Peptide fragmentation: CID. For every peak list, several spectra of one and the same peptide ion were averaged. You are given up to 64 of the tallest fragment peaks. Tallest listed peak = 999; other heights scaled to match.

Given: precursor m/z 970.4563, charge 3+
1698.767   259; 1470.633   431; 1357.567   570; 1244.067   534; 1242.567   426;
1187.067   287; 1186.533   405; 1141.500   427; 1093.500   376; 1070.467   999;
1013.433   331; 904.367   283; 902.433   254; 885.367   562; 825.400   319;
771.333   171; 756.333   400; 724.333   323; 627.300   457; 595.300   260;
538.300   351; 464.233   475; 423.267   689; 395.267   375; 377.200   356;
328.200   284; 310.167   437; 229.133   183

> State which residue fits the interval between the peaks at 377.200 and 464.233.
That is a gap of 87.033, so it matches serine (S) (residue mass 87.032).

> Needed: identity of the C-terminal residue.
R, arginine.

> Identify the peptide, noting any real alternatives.
Q[Gln->pyro-Glu]VVIDGETC[Carbamidomethyl]LLDILDTAGQEEYSAMR (99%)

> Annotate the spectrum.
- b3, 310.167
- y3, 377.200
- a4, 395.267
- b4, 423.267
- y4, 464.233
- b5, 538.300
- b6, 595.300
- y5, 627.300
- b7, 724.333
- y6, 756.333
- b8, 825.400
- y7, 885.367
- y8, 1013.433
- y9, 1070.467
- y19^2, 1093.500
- y10, 1141.500
- y21^2, 1186.533
- y11, 1242.567
- y22^2, 1244.067
- y12, 1357.567
- y13, 1470.633
- y15, 1698.767

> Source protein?
GTPase KRas (Kras, P08644), residues 43 to 68; it is shared, with other genes numbering 2.